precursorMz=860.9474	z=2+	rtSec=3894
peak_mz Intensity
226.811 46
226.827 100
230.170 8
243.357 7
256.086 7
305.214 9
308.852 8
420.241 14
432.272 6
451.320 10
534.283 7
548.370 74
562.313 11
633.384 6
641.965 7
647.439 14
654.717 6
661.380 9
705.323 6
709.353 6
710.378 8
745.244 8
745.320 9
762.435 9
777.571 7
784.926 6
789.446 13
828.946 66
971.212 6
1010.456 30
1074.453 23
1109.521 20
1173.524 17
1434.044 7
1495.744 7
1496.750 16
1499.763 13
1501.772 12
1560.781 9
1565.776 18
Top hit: [TMTpro]-DNM[Oxidation]FMDVPK[TMTpro], weak; else [TMTpro]-DNMFM[Oxidation]DVPK[TMTpro], very weak
Positional isomers that this scan does not fully resolve.
Measured neutral mass: 1719.880 Da
Peak identities (best match): 548.370 is y2; 828.946 is parent-CH4SO^2; 1010.456 is b6-CH4SO; 1074.453 is b6; 1109.521 is b7-CH4SO; 1173.524 is b7; 420.241 is b1; 647.439 is y3; 451.320 is y1; 305.214 is cleaved tag; 534.283 is b2

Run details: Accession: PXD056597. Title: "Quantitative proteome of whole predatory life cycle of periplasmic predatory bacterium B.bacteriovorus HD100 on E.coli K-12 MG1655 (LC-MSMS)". Sample: Bdellovibrio bacteriovorus HD100. Experimental condition: strain: HD100 and K-12 MG1655; material: cell pellet; genotype: wild type; medium: Ca/HEPES buffer. Proteins were cut into peptides with trypsin. Which instrument? Orbitrap Fusion Lumos.